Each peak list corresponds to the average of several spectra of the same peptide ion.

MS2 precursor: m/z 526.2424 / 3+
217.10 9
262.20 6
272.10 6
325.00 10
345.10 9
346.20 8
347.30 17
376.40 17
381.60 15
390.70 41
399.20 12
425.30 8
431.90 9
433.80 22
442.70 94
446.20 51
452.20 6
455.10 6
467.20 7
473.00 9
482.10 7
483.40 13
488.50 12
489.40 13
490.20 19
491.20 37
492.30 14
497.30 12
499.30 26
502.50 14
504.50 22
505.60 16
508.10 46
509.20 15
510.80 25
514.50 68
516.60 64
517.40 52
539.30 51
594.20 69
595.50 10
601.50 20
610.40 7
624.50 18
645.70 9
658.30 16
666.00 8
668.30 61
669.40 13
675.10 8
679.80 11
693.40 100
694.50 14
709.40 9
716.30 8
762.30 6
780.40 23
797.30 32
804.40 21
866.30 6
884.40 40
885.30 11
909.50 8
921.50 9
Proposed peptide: HVVEEVSEEYNDK [confident, 99%]
PTMs: none; Formula: C67H101N17O27; Monoisotopic mass: 1575.7053 Da; Bond coverage: 8 of 12; From protein: Uncharacterized zinc transporter P8A3.03 (SPAP8A3.03, Q9UT11); Order not shown by the fragments: H1-E5
Annotation: 693.40 b6; 442.70 y7++; 594.20 b5; 668.30 y5; 446.20 b8-H2O++; 539.30 y4; 390.70 b7++; 884.40 y7; 797.30 y6; 510.80 b9-H2O++; 780.40 b7; 601.50 b10++; 347.30 b6++; 658.30 b11++; 694.50 b6 isotope; 669.40 y5 isotope; 399.20 y6++; 885.30 y7 isotope; 716.30 b12++; 909.50 b8; 455.10 b8++; 762.30 b7-H2O; 262.20 y2; 866.30 y7-H2O

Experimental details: The sample originates from Schizosaccharomyces pombe. MS/MS fragmentation: CID. Fragment m/z values are accurate only to about 0.5.